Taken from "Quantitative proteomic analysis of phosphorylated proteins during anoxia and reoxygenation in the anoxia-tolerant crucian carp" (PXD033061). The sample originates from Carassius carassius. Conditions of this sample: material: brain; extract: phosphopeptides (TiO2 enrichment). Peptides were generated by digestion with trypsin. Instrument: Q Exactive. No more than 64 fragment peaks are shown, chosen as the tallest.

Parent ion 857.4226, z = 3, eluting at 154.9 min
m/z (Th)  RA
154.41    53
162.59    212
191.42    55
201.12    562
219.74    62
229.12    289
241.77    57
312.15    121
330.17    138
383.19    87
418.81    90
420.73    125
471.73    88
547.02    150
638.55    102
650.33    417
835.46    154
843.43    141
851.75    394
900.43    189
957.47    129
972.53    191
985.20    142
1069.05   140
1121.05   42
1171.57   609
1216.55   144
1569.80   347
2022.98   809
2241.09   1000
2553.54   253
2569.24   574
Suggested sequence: DLTAEQLDDILKY(ph)HTEIVFAR
Est. probability: 90%
Modifications: phosphorylation on Y13
Molecular formula: C112H177N28O39P
Monoisotopic mass: 2569.2465 Da
Precursor error: -0.2 ppm
Matched intensity: 63%
Bonds covered: 6 of 20
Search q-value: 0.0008
Source protein: Sodium/potassium-transporting ATPase subunit alpha (atp1a1b, A0A6P6KQ07)
Explained peaks:
835.46,y7
972.53,y8
1569.80,y12
900.43,y14^2
2241.09,y18
1121.05,y18^2
1171.57,y19^2
229.12,b2
330.17,b3
2022.98,y16-H2O
312.15,b3-H2O
383.19,b4-H2O
201.12,a2
851.75,precursor-NH3^3